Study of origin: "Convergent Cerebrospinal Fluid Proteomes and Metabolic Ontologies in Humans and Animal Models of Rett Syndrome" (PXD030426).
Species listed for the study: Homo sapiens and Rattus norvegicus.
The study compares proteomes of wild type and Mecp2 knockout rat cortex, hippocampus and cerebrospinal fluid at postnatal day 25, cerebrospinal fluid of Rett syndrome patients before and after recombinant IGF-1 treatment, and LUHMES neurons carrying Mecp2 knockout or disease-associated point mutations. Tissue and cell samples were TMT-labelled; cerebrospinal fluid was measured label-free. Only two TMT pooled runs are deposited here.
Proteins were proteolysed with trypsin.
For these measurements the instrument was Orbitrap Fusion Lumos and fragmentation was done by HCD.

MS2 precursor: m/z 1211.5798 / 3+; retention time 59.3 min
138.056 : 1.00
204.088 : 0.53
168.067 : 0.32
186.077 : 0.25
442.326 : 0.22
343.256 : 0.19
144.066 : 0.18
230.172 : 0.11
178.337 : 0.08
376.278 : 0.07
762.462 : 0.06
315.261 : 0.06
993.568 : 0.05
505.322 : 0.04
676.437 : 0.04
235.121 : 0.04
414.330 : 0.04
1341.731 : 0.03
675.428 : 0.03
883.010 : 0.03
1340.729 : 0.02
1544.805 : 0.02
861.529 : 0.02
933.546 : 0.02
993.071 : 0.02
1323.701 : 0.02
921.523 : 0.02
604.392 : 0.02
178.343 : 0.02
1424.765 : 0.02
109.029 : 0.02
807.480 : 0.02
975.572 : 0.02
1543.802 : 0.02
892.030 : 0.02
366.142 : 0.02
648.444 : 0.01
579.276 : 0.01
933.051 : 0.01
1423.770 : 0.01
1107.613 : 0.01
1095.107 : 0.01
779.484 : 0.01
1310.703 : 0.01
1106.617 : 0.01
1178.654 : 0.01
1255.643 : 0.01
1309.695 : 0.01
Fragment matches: -
Possible identities: none found
Precursor neutral mass: 3631.718 Da